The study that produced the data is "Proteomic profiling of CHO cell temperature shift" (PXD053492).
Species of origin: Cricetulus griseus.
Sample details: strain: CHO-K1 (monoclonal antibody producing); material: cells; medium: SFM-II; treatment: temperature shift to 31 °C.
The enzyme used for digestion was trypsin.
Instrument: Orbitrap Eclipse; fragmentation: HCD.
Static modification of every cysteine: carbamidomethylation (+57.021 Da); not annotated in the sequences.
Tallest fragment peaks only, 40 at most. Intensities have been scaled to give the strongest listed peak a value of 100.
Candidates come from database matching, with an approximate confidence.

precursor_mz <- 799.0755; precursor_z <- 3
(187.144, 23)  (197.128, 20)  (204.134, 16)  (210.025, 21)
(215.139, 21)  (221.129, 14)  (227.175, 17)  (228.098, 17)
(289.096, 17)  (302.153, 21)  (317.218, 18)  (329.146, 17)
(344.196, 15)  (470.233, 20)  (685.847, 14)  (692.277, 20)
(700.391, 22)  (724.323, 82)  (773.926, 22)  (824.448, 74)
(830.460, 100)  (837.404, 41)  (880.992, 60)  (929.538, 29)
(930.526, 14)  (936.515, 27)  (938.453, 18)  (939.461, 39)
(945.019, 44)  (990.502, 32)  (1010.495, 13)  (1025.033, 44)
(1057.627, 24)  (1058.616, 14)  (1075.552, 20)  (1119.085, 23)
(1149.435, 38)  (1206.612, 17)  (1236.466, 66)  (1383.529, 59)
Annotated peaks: y2 +GK (204.134), y3 +L (317.218), y8 (830.460), y10 +KV (1057.627), y13++ +ENV (700.391), y14++ +F (773.926), y15++ +T (824.448), y16++ +L (880.992), y17++ +Q (945.019), y18++ +C (1025.033), y19++ +T (1075.552), y20++ +S (1119.085), y17-NH3++ (936.515), b3-H2O (228.098), b4-H2O (329.146), internal LT-CO (187.144), internal VP (197.128), internal LT (215.139), internal CQ (289.096)
Call: ASSTCQLTFENVKVPETSVLGK (near certain, 99%)
Chemical formula: C103H171N27O36S; Mass error: -2.3 ppm; Bond coverage: 12 of 21; Neutral mass: 2394.205 Da